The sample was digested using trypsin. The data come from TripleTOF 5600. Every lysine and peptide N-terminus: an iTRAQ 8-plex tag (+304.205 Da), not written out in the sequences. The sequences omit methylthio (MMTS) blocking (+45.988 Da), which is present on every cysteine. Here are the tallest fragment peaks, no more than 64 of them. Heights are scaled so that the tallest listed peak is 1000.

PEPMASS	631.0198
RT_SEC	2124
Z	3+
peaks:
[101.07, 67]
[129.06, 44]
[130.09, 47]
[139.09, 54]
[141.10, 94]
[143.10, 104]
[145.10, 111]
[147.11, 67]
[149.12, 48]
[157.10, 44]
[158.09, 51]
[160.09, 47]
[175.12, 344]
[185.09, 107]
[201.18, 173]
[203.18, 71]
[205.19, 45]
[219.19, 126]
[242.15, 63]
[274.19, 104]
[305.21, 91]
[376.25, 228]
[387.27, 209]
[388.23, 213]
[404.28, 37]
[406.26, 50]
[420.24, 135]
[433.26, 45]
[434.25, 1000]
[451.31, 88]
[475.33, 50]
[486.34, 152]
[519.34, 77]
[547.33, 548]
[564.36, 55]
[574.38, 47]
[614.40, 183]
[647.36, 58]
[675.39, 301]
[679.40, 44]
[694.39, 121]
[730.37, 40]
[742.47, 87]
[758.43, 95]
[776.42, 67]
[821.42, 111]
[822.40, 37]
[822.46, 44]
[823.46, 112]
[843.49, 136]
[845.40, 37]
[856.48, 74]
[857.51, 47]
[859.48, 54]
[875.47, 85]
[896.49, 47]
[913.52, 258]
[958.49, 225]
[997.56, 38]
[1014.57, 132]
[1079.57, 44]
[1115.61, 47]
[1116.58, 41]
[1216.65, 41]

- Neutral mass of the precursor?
  Computed: 1890.038 Da. Method: (m/z − 1.00728) × 3.

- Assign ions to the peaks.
  y1+ (175.12), y2+ (274.19), y3+ (387.27), y4+ (486.34), y5+ (614.40), y6+ (742.47), y7+ (856.48), y8+ (913.52), y9+ (1014.57), y10+ (1115.61), y11+ (1216.65), b1+ (434.25), b2+ (547.33), b3+ (675.39), y1-NH3+ (158.09), y7-NH3++ (420.24), y8-NH3+ (896.49), y9-NH3+ (997.56), b4-H2O+ (758.43), b5-H2O+ (859.48), a1+ (406.26), a2+ (519.34), internal IQ (242.15), cleaved tag (305.21)

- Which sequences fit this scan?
  EIQTTTGNQQVLVR
Match probability: 0.99